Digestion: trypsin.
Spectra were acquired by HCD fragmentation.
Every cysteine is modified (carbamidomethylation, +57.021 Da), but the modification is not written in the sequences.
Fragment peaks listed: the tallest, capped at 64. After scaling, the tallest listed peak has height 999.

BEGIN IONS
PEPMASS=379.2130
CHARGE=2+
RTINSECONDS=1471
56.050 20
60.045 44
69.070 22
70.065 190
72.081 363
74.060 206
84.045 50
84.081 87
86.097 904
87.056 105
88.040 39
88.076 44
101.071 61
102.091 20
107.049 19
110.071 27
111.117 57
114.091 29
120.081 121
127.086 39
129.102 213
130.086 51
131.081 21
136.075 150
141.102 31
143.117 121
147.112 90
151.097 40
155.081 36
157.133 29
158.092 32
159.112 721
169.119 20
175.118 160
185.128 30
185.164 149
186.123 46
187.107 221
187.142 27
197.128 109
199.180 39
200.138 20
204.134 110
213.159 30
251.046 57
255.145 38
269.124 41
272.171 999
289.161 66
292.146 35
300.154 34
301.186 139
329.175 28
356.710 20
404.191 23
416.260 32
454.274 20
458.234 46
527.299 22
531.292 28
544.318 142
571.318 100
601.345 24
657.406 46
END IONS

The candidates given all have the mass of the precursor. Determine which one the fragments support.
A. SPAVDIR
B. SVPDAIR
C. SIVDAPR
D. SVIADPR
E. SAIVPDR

Option D.

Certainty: probable
Identified fragments:
60.045,a1
70.065,immonium P
72.081,immonium V
86.097,immonium L/I
88.040,immonium D
157.133,int. IA-CO
158.092,y1-NH3
159.112,a2
175.118,y1
185.128,int. IA
185.164,int. VI-CO
187.107,b2
213.159,int. VI
255.145,y2-NH3
272.171,y2
300.154,int. IAD
458.234,y4
571.318,y5